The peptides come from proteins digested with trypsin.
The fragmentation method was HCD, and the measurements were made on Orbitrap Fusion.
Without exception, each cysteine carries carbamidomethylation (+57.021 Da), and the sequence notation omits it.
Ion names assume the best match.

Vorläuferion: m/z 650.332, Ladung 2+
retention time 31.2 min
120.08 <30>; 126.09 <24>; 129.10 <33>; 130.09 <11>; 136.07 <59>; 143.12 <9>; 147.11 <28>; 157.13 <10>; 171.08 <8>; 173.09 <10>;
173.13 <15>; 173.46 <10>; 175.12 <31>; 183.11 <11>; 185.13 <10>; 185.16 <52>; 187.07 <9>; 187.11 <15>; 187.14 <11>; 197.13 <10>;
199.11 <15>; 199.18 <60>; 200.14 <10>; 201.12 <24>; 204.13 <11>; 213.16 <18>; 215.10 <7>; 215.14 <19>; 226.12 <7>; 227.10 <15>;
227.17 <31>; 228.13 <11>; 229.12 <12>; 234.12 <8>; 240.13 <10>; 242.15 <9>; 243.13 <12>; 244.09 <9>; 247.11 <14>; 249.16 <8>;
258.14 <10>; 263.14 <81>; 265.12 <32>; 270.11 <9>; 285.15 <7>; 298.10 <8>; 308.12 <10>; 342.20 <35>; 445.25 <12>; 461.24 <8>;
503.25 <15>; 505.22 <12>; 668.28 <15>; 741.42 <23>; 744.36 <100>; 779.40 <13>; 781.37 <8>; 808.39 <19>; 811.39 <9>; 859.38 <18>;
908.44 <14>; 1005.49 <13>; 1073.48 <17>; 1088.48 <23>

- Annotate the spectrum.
  y1 +R	175.12
y4 +ATN	461.24
y7 +PGE	744.36
y8 +D	859.38
y10 +DV	1073.48
b2 +LL	227.17
b3 +D	342.20
a2	199.18
int DPG	270.11

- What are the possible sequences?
  LLDVDPGEATNR
Confidence: 0.99

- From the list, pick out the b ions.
  b2 and b3.

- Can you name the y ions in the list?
  y1, y4, y7, y8 and y10.

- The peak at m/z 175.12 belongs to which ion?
  At m/z 175.12 the ion is y1, which denotes the last residue (R), charge 1+.